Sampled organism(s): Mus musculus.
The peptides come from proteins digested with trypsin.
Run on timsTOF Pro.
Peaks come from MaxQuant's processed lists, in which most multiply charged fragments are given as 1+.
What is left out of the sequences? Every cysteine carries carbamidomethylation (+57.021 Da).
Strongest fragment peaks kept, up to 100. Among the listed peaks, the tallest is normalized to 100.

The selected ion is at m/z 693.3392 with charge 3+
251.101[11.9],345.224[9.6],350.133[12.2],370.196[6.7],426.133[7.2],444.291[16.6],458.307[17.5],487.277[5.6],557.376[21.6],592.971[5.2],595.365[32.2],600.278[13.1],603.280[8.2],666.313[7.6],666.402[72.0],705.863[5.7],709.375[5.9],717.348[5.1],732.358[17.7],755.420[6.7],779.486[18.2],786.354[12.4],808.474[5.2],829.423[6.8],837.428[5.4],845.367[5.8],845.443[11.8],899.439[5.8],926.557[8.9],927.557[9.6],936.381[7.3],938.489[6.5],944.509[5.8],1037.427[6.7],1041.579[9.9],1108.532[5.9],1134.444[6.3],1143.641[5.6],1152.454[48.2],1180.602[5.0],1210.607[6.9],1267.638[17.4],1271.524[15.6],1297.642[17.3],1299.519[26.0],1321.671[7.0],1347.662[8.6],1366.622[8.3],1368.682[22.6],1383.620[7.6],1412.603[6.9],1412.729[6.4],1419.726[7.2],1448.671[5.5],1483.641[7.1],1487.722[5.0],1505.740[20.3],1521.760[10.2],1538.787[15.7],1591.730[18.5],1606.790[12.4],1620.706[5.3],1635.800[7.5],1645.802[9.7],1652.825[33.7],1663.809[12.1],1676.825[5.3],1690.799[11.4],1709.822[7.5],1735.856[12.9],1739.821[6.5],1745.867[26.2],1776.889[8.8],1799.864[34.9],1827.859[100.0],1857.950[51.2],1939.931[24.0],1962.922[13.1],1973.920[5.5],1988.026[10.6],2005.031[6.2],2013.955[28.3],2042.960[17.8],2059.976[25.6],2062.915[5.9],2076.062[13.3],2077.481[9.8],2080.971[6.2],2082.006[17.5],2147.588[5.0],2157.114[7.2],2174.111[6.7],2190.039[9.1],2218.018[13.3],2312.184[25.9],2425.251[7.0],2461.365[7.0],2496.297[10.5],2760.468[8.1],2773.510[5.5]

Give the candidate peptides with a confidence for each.
  HIHVCCETDFIAHLLGR (prob. 0.99)

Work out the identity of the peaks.
345.224: y3+; 458.307: y4+; 595.365: y5+; 666.402: y6+; 779.486: y7+; 926.557: y8+; 1041.579: y9+; 1591.730: y13+; 1690.799: y14+; 1827.859: y15+; 487.277: b4+; 936.381: b7+; 1037.427: b8+; 1152.454: b9+; 1299.519: b10+; 1412.603: b11+; 1483.641: b12+; 1620.706: b13+; 370.196: b3-H2O+; 1134.444: b9-H2O+; 1271.524: a10+; 927.557: y8+ isotope